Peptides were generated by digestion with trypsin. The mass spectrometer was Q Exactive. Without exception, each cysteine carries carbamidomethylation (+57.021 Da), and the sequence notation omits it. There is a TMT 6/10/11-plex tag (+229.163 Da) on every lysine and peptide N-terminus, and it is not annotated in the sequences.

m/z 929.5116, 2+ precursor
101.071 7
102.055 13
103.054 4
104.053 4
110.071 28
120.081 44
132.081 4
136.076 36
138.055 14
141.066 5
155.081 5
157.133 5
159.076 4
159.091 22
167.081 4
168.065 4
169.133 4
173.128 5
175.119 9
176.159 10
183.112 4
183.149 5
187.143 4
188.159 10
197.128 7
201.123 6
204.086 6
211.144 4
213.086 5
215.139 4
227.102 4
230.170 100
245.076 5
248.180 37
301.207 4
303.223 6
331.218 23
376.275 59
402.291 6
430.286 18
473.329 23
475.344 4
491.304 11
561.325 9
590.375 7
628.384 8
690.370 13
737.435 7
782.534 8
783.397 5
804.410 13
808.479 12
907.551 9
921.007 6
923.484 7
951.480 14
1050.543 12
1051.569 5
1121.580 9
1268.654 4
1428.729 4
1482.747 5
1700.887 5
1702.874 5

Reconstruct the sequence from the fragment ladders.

The precursor, m/z 929.5116 with charge state 2+, has neutral mass 1857.009 Da.

From a start of water plus a proton (19.018), the y ions read from the C-terminal end:
y1 376.275: +357.257 = K(+229.16)
y2 491.304: +115.029 = D
y3 590.375: +99.071 = V
y4 737.435: +147.060 = F
y5 808.479: +71.044 = A
y6 907.551: +99.072 = V
y(n) 1428.729: +521.178 = a gap that this step does not resolve
Whole peptide (MH+) minus the last y ion: 429.29 = a gap consistent with L/I + S, or T + V, after taking off the terminal +229.16

b series, N-terminal end first, starting from the mass of a proton (1.007):
b1 331.218: +330.211 = T with the terminal +229.16
b2 430.286: +99.068 = V
b3 561.325: +131.039 = M
b4 690.370: +129.045 = E
b5 804.410: +114.040 = N
b6 951.480: +147.070 = F
b7 1050.543: +99.063 = V
b8 1121.580: +71.037 = A
b9 1268.654: +147.074 = F
b11 1482.747: +214.093 = a gap consistent with D + V
Delta (MH+ - H2O - last b): 357.26 = K(+229.16)

The spectrum is assigned to TVMENFVAFVDK, calculated mass 1857.011 Da.

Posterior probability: 0.99
Fragment matches: 230.170 = whole tag, 376.275 = y1, 120.081 = Imm-F, 331.218 = b1, 430.286 = b2, 951.480 = b6, 690.370 = b4, 804.410 = b5, 102.055 = Imm-E, 808.479 = y5, 1050.543 = b7, 491.304 = y2, 561.325 = b3, 1121.580 = b8, 907.551 = y6, 590.375 = y3, 923.484 = a6, 737.435 = y4, 921.007 = p-17(2+), 303.223 = a1, 402.291 = a2, 1482.747 = b11, 104.053 = Imm-M, 1268.654 = b9, 1428.729 = y10